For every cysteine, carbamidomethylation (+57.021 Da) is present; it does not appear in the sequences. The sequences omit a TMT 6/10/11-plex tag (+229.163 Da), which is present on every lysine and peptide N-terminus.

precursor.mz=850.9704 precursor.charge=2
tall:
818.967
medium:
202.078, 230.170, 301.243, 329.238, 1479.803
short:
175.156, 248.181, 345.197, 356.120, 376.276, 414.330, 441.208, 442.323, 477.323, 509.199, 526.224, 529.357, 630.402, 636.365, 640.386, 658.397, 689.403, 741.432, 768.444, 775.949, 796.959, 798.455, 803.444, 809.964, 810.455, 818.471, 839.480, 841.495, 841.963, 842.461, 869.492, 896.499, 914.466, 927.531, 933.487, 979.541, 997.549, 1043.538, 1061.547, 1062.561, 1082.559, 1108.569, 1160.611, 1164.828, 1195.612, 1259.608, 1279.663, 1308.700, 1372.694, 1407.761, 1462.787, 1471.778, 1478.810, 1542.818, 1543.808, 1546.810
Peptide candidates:
#1 VISEM[Oxidation]GAQYTK - confident, 99%
Modifications: oxidation on M5 | Error: +2.5 ppm | Explained intensity: 72% | Bonds covered: 10 of 10 | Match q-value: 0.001 | Observed mass: 1699.926 Da
Peak annotations: whole tag = 230.170; a1 = 301.243; b1 = 329.238; y1 = 376.276; a2 = 414.330; b2 = 442.323; y2 = 477.323; b3 = 529.357; a4 = 630.402; y3 = 640.386; b4 = 658.397; b5-CH4SO = 741.432; y4 = 768.444; b6-CH4SO = 798.455; prec-CH4SO^2 = 818.967; y5 = 839.480; prec-H2O^2 = 841.963; prec-NH3^2 = 842.461; b7-CH4SO = 869.492; y6 = 896.499; b7 = 933.487; y7-CH4SO = 979.541; b8-CH4SO = 997.549; y7 = 1043.538; b8 = 1061.547; b9-CH4SO = 1160.611; y9-CH4SO = 1195.612; y9 = 1259.608; y10-CH4SO = 1308.700; y10 = 1372.694

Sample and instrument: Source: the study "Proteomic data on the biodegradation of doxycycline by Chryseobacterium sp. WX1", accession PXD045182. Source species: Chryseobacterium sp. P567. Recorded for this sample: strain: WX1; material: cells; time: 24 h; medium: doxycycline degradation medium. Protease: trypsin. Peptides were fragmented with HCD and the spectra were recorded on Orbitrap Exploris 480.